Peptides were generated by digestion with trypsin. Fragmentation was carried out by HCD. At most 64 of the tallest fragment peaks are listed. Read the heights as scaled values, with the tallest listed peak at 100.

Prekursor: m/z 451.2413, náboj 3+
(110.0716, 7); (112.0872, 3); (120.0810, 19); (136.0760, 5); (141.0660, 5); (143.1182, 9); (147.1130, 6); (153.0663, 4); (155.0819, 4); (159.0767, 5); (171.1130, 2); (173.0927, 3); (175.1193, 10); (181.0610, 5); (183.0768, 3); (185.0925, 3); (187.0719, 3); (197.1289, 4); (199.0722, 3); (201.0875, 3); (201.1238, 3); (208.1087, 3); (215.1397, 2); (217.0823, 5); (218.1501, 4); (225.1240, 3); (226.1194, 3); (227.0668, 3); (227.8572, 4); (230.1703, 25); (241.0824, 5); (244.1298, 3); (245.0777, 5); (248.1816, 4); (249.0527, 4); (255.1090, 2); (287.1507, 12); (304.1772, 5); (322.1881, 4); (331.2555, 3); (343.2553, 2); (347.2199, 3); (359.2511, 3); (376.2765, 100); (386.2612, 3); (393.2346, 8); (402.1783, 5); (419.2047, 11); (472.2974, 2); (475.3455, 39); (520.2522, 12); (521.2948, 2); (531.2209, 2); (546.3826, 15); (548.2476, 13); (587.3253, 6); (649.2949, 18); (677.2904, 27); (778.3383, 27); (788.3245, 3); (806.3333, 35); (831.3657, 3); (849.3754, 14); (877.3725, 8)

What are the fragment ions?
ion	m/z
y1	376.2765
y2	475.3455
y3	546.3826
b2	304.1772
b3	419.2047
b4	548.2476
b5	677.2904
b6	806.3333
b7	877.3725
y1-NH3	359.2511
b2-NH3	287.1507
b3-NH3	402.1783
b4-NH3	531.2209
b6-H2O	788.3245
a4	520.2522
a5	649.2949
a6	778.3383
a7	849.3754
internal-AV-CO	143.1182
internal-AV	171.1130
internal-EA-CO	173.0927
internal-EA-H2O	183.0768
internal-EA	201.0875
internal-DE-CO	217.0823
internal-DE-H2O	227.0668
internal-DE	245.0777
R-NH3 immonium	112.0872
F immonium	120.0810
whole tag	230.1703

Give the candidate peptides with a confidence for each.
  FRDEEEAVK[+229.1629] 0.99

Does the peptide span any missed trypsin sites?
1 missed, following R2.

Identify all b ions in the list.
b2, b3, b4, b5, b6 and b7.

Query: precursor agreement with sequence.
Calculation gives m/z 451.2400, hence an error of +2.8 ppm.

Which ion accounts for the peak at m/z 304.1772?
The peak at m/z 304.1772 is assigned to b2, which represents the first 2 residues (FR), charge 1+.